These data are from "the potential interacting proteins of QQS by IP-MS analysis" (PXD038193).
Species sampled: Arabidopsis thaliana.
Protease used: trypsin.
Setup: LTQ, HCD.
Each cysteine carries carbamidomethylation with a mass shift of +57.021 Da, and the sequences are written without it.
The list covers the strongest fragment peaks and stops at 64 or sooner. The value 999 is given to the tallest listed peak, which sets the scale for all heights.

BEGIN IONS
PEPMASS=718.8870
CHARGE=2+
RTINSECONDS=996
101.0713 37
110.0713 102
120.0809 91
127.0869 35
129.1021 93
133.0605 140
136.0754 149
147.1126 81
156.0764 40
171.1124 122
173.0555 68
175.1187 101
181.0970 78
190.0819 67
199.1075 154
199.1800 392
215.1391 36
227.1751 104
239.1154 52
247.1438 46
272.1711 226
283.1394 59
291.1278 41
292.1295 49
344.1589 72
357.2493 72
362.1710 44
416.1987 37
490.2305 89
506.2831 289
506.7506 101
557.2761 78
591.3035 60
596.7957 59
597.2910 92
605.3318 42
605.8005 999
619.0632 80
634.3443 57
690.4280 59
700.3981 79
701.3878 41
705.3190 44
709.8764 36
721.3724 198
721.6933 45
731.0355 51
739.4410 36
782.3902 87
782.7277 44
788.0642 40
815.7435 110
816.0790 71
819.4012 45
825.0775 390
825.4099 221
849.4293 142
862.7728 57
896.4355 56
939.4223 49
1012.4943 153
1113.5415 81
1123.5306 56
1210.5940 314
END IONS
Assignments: {"175.1187": "y1 +R", "272.1711": "y2 +P", "506.2831": "y4 +PH", "634.3443": "y5 +Q", "721.3724": "y6 +S", "849.4293": "y7 +Q", "1012.4943": "y8 +Y", "506.7506": "y8++", "1113.5415": "y9 +T", "557.2761": "y9++", "1210.5940": "y10 +P", "605.8005": "y10++", "227.1751": "b2 +LI", "596.7957": "y10-H2O++", "597.2910": "y10-NH3++", "199.1800": "a2", "709.8764": "precursor-H2O++", "171.1124": "int(PT-CO)", "181.0970": "int(PT-H2O)", "199.1075": "int(PT)", "292.1295": "int(YQ)", "344.1589": "int(PTY-H2O)", "362.1710": "int(PTY)", "490.2305": "int(PTYQ)", "705.3190": "int(PTYQSQ)", "101.0713": "imm(Q)", "110.0713": "imm(H)", "136.0754": "imm(Y)"}
Putative peptide: LIPTYQSQPHPR
Match confidence: 99%
Other possibilities: nothing close
Monoisotopic mass: 1435.7572 Da
Intensity explained: 62%
Bonds covered: 9 of 11
Source protein: Butyrate--CoA ligase AAE11, peroxisomal (AAE11, Q9C8D4)
Protein's organism: Arabidopsis thaliana
Observed mass: 1435.759 Da
Order not shown by the fragments: P9-H10